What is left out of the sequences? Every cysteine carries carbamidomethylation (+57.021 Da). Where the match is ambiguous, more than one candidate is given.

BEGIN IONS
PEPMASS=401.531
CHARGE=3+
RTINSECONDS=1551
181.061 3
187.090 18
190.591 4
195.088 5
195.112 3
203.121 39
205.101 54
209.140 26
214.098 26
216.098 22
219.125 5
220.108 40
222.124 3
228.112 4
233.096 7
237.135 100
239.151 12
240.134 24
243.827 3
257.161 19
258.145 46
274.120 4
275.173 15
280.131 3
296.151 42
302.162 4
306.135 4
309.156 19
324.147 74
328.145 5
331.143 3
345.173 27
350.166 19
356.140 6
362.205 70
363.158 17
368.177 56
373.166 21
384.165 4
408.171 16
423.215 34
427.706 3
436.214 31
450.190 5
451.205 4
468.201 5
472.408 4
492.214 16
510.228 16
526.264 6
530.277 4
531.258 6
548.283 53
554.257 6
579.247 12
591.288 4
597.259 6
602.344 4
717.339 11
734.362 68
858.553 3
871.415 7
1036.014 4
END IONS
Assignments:
* 275.17 = y2 +QK
* 362.21 = y3 +S
* 548.28 = y4 +W
* 734.36 = y5 +W
* 871.42 = y6 +H
* 436.21 = y6++
* 233.10 = b2 +TM
* 257.16 = y2-H2O
* 258.15 = y2-NH3
* 345.17 = y3-NH3
* 530.28 = y4-H2O
* 531.26 = y4-NH3
* 717.34 = y5-NH3
* 427.71 = y6-NH3++
* 451.21 = b4-H2O
* 205.10 = a2
* 368.18 = internal MVH
* 423.22 = internal VHW
* 510.23 = internal HWW
* 554.26 = internal MVHW
* 597.26 = internal HWWS
First choice: TMVHWWSQK
Posterior probability: 0.99
Elemental formula: C56H79N15O13S | Calculated mass: 1201.5702 Da | Explained intensity: 46% | Bond coverage: 6 of 8 | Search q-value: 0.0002 | Order taken from the database: T1-M2, Q8-K9

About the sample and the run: Conditions of this sample: organism: Escherichia coli prey with Bdellovibrio bacteriovorus predator; strain: B. bacteriovorus HD100 Δbd0875 on E. coli S17-1; material: empty bdelloplasts enriched by Percoll gradient; genotype: predator deletion of bd0875 (MIDAS adhesin). Cleaved with trypsin. Tandem mass spectra were obtained on Q Exactive by means of HCD fragmentation.